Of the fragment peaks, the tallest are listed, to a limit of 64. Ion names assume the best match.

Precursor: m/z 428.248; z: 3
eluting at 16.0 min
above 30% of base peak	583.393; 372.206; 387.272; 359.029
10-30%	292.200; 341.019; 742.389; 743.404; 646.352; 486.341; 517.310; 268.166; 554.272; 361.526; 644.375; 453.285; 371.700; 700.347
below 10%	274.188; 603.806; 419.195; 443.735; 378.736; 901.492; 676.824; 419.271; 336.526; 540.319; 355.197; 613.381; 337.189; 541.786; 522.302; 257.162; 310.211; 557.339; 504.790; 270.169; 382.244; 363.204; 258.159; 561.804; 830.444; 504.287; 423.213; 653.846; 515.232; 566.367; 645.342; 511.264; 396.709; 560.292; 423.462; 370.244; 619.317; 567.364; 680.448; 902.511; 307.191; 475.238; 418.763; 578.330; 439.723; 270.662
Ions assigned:
m/z 274.188: y2 +VR
m/z 387.272: y3 +L
m/z 486.341: y4 +V
m/z 583.393: y5 +P
m/z 292.200: y5^2
m/z 901.492: y8 +ASC[Carbamidomethyl]
m/z 382.244: b4
m/z 453.285: b5 +A
m/z 540.319: b6 +S
m/z 270.662: b6^2
m/z 700.347: b7 +C[Carbamidomethyl]
m/z 257.162: y2-NH3
m/z 370.244: y3-NH3
m/z 566.367: y5-NH3
m/z 522.302: b6-H2O
m/z 268.166: int PVA
m/z 310.211: int PVL
m/z 355.197: int PVAS
m/z 515.232: int PVASC[Carbamidomethyl]
Likeliest peptide: GKPVASC[Carbamidomethyl]PVLVR [0.99]
Modifications: carbamidomethylation on C7 | Chemical formula: C56H99N17O15S | Monoisotopic mass: 1281.7227 Da | Share of listed intensity explained: 42% | Backbone bonds with an ion: 7 of 11 | Source protein: DUF2169 domain-containing protein (MXAN_2096, Q1DAJ9) | Precursor neutral mass: 1281.722 Da

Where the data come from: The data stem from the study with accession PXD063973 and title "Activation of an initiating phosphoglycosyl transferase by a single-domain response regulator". The biological source of the sample is Myxococcus xanthus DK 1622. Experimental condition: strain: DK1622 background; material: cells. enzyme=trypsin. The mass spectrometer used was Orbitrap Exploris 480, with HCD as the fragmentation method.